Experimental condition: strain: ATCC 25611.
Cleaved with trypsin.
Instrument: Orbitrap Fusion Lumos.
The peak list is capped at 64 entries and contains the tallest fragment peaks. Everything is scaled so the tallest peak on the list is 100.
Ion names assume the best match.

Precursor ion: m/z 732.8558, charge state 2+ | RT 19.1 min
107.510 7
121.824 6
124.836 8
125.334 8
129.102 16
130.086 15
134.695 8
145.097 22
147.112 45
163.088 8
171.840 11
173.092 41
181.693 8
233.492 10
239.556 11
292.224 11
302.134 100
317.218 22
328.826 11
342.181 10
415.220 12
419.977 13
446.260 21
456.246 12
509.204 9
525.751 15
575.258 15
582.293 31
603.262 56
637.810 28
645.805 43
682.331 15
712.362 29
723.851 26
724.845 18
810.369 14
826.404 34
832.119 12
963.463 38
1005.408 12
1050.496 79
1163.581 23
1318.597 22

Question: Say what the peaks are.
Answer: 129.102 is y1-H2O, 130.086 is y1-NH3, 145.097 is a2, 147.112 is y1, 173.092 is b2, 302.134 is b3, 317.218 is y3, 415.220 is b4, 446.260 is y4, 525.751 is y9^2, 582.293 is y10^2, 603.262 is b11^2, 637.810 is y11-H2O^2, 682.331 is y12^2, 712.362 is y6, 723.851 is prec-H2O^2, 826.404 is y7, 963.463 is y8, 1050.496 is y9, 1163.581 is y10, 1318.597 is b12

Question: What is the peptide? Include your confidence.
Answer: TAEISHNHEEGIK 0.99

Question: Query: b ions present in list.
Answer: b2, b3, b4, b11 and b12.

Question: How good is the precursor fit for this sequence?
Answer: The error is -2.3 ppm relative to the theoretical m/z of 732.8575.

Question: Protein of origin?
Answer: ADP-ribosylglycohydrolase (CTI16_08285, A0A1P8JJ36), residues 118 to 130 (other genes whose proteins hold it: 3).